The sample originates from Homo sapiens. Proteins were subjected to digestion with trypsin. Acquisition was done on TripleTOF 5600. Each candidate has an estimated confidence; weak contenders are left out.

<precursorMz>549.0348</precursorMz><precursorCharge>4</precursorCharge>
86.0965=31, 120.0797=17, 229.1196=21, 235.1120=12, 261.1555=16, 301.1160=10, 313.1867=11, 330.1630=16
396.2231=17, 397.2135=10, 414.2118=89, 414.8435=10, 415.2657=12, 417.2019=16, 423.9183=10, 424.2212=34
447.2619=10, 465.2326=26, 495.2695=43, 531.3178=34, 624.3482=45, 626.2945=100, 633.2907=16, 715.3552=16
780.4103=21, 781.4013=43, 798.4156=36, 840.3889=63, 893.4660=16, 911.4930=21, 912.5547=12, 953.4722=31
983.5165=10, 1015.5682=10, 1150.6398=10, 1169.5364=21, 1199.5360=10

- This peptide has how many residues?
  A total of 19 residues.

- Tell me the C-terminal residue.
  Residue: lysine (K).

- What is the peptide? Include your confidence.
  1. HYLPLSSILDTLDVMAYNK 0.99

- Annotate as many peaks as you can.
  m/z 261.1555: y(2)
m/z 424.2212: y(3)
m/z 626.2945: y(5)
m/z 840.3889: y(7)
m/z 953.4722: y(8)
m/z 1169.5364: y(10)
m/z 414.2118: b(3)
m/z 624.3482: b(5)
m/z 798.4156: b(7)
m/z 911.4930: b(8)
m/z 229.1196: internal-LD
m/z 330.1630: internal-LDT
m/z 86.0965: imm. L/I